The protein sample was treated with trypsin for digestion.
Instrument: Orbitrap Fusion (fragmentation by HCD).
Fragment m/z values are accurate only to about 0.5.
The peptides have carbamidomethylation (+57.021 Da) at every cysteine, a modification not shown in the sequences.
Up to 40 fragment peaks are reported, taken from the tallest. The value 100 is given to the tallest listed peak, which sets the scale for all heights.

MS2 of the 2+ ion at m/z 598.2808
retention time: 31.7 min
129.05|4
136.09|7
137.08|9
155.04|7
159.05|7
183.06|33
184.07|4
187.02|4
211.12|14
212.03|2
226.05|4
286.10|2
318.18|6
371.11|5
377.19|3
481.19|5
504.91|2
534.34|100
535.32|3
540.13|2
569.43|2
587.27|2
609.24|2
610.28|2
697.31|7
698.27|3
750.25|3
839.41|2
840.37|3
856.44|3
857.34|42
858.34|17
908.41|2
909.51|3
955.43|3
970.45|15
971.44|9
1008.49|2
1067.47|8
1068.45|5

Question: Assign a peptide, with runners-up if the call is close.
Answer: GAPICSEYYK(+8)
Posterior probability: 0.99

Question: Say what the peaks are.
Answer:
- 129.05: b2
- 136.09: immonium Y
- 137.08: y1-H2O
- 155.04: y1
- 226.05: b3
- 318.18: y2
- 534.34: y8++
- 610.28: y4
- 839.41: y6-H2O
- 840.37: y6-NH3
- 857.34: y6
- 858.34: y6 M+1
- 970.45: y7
- 971.44: y7 M+1
- 1067.47: y8
- 1068.45: y8 M+1

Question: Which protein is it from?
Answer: Long-chain-fatty-acid--CoA ligase 4 (FAA4, P47912), residues 506 to 515.

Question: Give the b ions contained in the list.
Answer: b2 and b3.

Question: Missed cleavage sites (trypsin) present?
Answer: There are none.